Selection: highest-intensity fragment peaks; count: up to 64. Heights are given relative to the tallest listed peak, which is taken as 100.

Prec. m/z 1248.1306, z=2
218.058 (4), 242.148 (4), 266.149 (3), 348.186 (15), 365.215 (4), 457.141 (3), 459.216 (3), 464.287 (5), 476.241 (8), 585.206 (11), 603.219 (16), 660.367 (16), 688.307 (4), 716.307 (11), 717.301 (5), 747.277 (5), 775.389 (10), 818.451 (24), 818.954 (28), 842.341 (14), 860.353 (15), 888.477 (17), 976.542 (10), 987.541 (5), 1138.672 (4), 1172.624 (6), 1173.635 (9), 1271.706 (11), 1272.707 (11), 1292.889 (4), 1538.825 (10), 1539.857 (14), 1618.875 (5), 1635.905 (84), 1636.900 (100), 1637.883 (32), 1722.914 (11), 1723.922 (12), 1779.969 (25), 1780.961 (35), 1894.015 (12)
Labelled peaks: y4 348.186, y5 476.241, y7 660.367, y8 775.389, y9 888.477, y10 987.541, y12 1172.624, y13 1271.706, y16 1538.825, y17 1635.905, y17(2+) 818.451, y18 1722.914, y19 1779.969, b2 218.058, b7 603.219, b8 716.307, b10 860.353, y5-NH3 459.216, y17-NH3 1618.875, b7-H2O 585.206, b10-H2O 842.341, a8 688.307, internal LQ 242.148, internal PPA 266.149, internal PPAV 365.215, internal PPAVV 464.287, y17(2+) 13C 818.954, y13 13C 1272.707, y17 13C 1636.900, y18 13C 1723.922, y19 13C 1780.961
Proposed peptide: GC[+57.0215]GEAGAIGSPPAVVNAVIDALQSGGK
Posterior probability: 99%
Formula: C105H175N31O37S; Monoisotopic mass: 2494.2486 Da; Precursor error: -0.8 ppm; Intensity explained: 84%; Bonds covered: 14 of 26; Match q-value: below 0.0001; Source protein: Carbon monoxide dehydrogenase, large subunit (coxL-1, Q5LT95); Species: Ruegeria pomeroyi; Order not fixed by the main ion series: G1-C2, G3-A7, P12-V14, N16-A17, A21-L22, S24-K27

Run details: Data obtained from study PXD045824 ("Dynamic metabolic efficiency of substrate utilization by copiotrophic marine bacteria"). The study's record names Alteromonas macleodii and Ruegeria pomeroyi DSS-3. Experimental condition: strain: DSS-3; material: cells; medium: acetate. Digestion enzyme: trypsin. The experiment used Orbitrap Fusion as its mass spectrometer.